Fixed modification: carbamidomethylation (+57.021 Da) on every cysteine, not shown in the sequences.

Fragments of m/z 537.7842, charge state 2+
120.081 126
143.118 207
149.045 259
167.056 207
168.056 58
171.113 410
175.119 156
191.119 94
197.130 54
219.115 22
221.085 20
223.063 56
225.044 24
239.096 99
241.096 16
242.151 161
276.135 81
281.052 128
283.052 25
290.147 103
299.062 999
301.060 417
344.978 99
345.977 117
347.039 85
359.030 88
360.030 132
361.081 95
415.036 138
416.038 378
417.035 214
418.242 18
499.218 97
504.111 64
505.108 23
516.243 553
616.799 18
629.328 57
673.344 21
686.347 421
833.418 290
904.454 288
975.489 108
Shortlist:
1. VAAFGIPEDR - firm, 99%
Mods: none
Theoretical neutral mass: 1073.5506 Da
Error: +3.1 ppm
Bonds covered: 8 of 9
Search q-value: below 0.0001
Measured neutral mass: 1073.554 Da
Matched peaks: y4 516.243, y6 686.347, b2 171.113, y7 833.418, y8 904.454, a2 143.118, b3 242.151, y1 175.119, imm(F) 120.081, y9 975.489, y2 290.147, y4-NH3 499.218, int. AF-CO 191.119, int. AFG 276.135, y5 629.328, int. AF 219.115

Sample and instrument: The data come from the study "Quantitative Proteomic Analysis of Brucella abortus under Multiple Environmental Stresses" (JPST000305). Taxon: Brucella abortus. The sample: strain: 104-M; material: cells. Enzyme used for proteolysis: trypsin. Source instrument: Q Exactive.